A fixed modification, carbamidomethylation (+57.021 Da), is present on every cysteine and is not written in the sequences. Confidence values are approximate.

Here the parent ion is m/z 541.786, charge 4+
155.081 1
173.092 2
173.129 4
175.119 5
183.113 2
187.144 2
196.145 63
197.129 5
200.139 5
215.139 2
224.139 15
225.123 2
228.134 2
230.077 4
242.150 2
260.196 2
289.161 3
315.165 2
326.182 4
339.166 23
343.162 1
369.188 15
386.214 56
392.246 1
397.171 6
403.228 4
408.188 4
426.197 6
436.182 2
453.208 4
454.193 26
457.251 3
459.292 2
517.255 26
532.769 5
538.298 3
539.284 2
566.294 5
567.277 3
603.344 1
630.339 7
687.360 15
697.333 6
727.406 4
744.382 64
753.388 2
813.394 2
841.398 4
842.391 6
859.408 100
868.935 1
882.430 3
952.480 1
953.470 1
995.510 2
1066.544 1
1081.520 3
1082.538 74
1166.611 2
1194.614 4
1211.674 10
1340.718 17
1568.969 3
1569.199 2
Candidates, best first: {"NISLSGHHPEKDVFTVAGGAK": "fairly confident"}
Mods: none
Monoisotopic mass: 2163.1073 Da
Share of listed intensity explained: 2%
Backbone bonds with an ion: 5 of 20
Neutral mass: 2163.115 Da
Order not fixed by the main ion series: N1-I2, S5-F14, T15-V16, A17-K21
Peaks accounted for: 200.139 is a2; 228.134 is b2; 315.165 is b3; 403.228 is y5; 603.344 is y7; 868.935 is y17 2+

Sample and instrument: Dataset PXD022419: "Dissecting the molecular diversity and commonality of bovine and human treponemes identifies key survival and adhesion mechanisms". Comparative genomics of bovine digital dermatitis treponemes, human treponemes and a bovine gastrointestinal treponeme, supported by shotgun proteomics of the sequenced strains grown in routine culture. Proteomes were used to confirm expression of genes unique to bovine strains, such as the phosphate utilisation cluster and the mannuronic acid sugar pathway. Experimental condition: organism: Treponema phagedenis; material: cell pellet. Digestion enzyme: trypsin. Measurements were performed with Q Exactive as the instrument.